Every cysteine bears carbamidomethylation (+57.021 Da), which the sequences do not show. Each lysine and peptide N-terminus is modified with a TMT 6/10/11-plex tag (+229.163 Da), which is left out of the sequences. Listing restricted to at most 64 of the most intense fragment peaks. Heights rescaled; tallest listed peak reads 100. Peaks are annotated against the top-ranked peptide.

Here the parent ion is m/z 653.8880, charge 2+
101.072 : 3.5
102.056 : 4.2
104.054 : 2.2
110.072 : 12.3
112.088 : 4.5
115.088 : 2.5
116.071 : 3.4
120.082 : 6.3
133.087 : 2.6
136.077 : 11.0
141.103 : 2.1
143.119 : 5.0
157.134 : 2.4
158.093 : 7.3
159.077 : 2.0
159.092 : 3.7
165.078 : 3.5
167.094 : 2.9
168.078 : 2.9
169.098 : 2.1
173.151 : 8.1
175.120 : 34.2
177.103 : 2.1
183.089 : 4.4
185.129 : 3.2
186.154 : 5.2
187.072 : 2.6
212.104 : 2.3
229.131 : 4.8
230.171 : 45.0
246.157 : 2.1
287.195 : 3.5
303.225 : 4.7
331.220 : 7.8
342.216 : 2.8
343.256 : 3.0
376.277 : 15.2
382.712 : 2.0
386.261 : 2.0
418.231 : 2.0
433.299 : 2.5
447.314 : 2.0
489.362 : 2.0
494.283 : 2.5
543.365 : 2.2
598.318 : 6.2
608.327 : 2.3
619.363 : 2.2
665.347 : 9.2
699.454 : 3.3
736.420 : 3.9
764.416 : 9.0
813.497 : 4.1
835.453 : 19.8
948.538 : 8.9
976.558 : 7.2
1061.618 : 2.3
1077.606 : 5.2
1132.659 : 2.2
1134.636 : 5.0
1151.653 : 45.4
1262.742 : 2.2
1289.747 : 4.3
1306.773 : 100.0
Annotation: R-NH3 immonium at 112.09, Y immonium at 136.08, y1-NH3+ at 158.09, y1+ at 175.12, y2-NH3+ at 229.13, whole tag at 230.17, y2+ at 246.16, a1+ at 303.23, b1+ at 331.22, y3-NH3+ at 342.22, b2+ at 494.28, y5+ at 543.37, b3+ at 608.33, b4+ at 665.35, y7+ at 699.45, a5+ at 736.42, b5+ at 764.42, y8+ at 813.50, b6+ at 835.45, b7+ at 948.54, y9+ at 976.56, b8+ at 1061.62, b9+ at 1132.66, p+ at 1306.77
Best candidate: TYNGVAILAR (very strong, 99%)
Modified residues: only the fixed ones
Calculated mass: 1305.7608 Da
Precursor error: +0.5 ppm
Intensity explained: 61%
Protein's organism: Cupriavidus necator
Residues the ladder does not order: none

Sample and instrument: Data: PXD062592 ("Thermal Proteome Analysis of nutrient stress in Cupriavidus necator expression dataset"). The biological material was derived from Cupriavidus necator H16. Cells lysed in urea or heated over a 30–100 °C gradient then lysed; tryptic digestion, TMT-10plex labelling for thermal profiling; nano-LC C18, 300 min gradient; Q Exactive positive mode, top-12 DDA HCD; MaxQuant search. Conditions of this sample: strain: H16; material: cells. Peptides were produced with trypsin as the protease. Measurements were performed with Q Exactive as the instrument. Fragment peaks have been charge-reduced to 1+ wherever their charge could be determined.